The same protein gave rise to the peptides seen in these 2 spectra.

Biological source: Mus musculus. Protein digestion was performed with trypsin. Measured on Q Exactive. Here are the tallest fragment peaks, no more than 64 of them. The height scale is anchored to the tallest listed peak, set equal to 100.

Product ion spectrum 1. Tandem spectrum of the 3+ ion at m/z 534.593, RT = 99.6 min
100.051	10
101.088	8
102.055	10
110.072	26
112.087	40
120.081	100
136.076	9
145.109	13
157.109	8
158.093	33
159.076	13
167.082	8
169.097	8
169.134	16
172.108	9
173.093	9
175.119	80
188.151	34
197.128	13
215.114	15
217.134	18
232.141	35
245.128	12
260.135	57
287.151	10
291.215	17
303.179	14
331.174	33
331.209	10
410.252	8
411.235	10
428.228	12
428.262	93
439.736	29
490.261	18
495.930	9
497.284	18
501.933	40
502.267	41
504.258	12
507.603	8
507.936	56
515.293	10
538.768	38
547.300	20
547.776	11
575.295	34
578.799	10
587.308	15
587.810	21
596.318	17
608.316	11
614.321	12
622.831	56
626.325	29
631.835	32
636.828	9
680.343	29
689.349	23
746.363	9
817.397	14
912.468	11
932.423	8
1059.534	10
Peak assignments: 120.081 immonium F, 428.262 y4, 175.119 y1, 260.135 b1, 622.831 y11-H3PO4++, 502.267 precursor-H3PO4+++ 13C, 112.087 immonium R-NH3, 501.933 precursor-H3PO4+++, 538.768 b8-H3PO4++, 232.141 y2, 575.295 b4, 158.093 y1-NH3, 331.174 b2, 439.736 b6++, 626.325 y6-H3PO4, 587.810 y10-H3PO4++ 13C, 547.300 a4, 217.134 int. PF-CO, 497.284 y5-H3PO4, 169.134 int. PV-CO, 215.114 y2-NH3, 587.308 y10-H3PO4++, 303.179 a2, 197.128 int. PV, 145.109 whole tag, 428.228 b3, 504.258 b7++, 245.128 int. PF, 411.235 y4-NH3, 331.209 y3, 102.055 immonium E, 636.828 b10-H3PO4++, 157.109 y1-H2O, 169.097 int. AP, 410.252 y4-H2O
Proposed sequence: [iTRAQ4plex]-DAPFFRES[Phospho]PVGR (almost certain)

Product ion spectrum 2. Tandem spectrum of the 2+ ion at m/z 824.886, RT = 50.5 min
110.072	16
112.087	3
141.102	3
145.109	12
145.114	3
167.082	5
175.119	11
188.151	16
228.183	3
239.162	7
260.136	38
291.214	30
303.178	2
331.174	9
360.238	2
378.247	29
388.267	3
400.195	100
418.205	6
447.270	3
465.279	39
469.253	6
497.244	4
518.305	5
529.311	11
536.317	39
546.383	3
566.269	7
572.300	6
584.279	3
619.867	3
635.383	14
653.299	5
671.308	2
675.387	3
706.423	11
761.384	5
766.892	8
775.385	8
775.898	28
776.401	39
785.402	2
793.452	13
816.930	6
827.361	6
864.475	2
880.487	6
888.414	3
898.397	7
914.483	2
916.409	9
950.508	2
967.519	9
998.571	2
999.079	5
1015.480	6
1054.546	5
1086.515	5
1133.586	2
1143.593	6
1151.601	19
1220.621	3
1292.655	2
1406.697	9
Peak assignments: 400.195 b3-H3PO4, 536.317 y4, 465.279 y3, 776.401 precursor-H3PO4++ 13C, 260.136 b1, 291.214 y1, 378.247 y2, 775.898 precursor-H3PO4++, 1151.601 y11, 635.383 y5, 793.452 y7, 145.109 whole tag, 706.423 y6, 967.519 y9, 331.174 b2, 916.409 b9-H3PO4, 1015.480 b10-H3PO4, 880.487 y8, 1054.546 y10, 1086.515 b11-H3PO4, 518.305 y4-H2O, 497.244 b4-H3PO4, 584.279 b5-H3PO4, 1220.621 y12-H3PO4, 447.270 y3-H2O, 303.178 a2, 671.308 b6-H3PO4, 1133.586 y11-H2O, 360.238 y2-H2O
Proposed sequence: [iTRAQ4plex]-DAS[Phospho]PSSSSAVASSK[iTRAQ4plex] (almost certain)

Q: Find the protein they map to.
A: Periphilin-1 (Pphln1, Q8K2H1).

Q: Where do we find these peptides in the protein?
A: DAPFFRESPVGR (140-151), DASPSSSSAVASSK (217-230).

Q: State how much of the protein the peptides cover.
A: A total of 26 of 381 residues (7%).